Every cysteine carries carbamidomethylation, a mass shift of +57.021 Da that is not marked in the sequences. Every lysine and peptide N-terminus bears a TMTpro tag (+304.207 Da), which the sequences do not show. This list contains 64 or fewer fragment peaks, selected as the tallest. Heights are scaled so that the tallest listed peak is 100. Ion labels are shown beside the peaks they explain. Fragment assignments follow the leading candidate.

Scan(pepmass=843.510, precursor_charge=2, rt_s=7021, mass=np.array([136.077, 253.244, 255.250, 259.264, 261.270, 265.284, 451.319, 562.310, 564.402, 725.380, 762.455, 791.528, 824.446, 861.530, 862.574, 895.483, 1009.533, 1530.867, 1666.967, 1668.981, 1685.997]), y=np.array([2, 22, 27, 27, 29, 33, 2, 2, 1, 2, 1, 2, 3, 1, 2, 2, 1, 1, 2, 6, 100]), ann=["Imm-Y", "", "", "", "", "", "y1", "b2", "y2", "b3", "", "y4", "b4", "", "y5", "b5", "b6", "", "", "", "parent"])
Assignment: QEYVANLLK (90%)
Modified residues: only the fixed ones; Theoretical neutral mass: 1685.0009 Da; Intensity explained: 44%; Backbone bonds with an ion: 7 of 8; Precursor neutral mass: 1685.005 Da; Cleavage: one end was not made by the enzyme

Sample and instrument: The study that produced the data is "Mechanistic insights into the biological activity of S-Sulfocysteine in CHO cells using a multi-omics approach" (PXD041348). The sample originates from Cricetulus griseus. The study examines how S-sulfocysteine, a cysteine derivative used in feeds, is taken up and metabolized by antibody-producing CHO-K1 GS cells during a fed-batch process. Cells fed cysteine or S-sulfocysteine were sampled over culture days for metabolomics and TMT-based proteomics. These runs are high-pH fractions of one TMT-multiplexed day-10 proteome sample. Sample details: run type: fraction series; strain: CHO-K1 GS; material: cells; extract: tryptic peptides, high pH reversed-phase fraction; fraction: fraction 3. The digestion used trypsin. Acquired on timsTOF Pro.